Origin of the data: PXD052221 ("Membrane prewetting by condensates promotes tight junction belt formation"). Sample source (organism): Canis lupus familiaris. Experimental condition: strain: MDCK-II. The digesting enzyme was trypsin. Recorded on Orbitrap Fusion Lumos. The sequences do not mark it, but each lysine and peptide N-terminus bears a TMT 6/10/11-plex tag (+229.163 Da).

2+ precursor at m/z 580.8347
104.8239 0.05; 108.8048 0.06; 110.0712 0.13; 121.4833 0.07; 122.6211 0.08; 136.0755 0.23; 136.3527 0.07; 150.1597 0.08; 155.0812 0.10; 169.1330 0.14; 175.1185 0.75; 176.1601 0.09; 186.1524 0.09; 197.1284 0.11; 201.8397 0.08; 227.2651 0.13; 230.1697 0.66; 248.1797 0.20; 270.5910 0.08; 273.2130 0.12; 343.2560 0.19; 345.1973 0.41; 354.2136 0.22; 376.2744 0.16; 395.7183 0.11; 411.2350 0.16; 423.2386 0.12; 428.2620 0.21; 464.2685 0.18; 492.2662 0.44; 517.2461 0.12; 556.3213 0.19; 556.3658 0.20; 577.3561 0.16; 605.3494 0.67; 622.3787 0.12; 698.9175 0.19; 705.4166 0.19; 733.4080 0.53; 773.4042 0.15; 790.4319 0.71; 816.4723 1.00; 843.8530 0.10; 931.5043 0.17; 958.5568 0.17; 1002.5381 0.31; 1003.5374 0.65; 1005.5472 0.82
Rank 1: DFLQGPVR [99%]
Calculated mass: 1159.6552 Da; Observed mass: 1159.655 Da; Order not fixed by the main ion series: P6-V7
Peak identities:
  155.0812 int. GP
  169.1330 int. PV-28
  175.1185 y1
  197.1284 int. PV
  230.1697 whole tag
  345.1973 b1
  354.2136 y3-17
  411.2350 y4-17
  428.2620 y4
  464.2685 a2
  492.2662 b2
  556.3213 y5
  577.3561 a3
  605.3494 b3
  705.4166 a4
  733.4080 b4
  773.4042 b5-17
  790.4319 b5
  816.4723 y7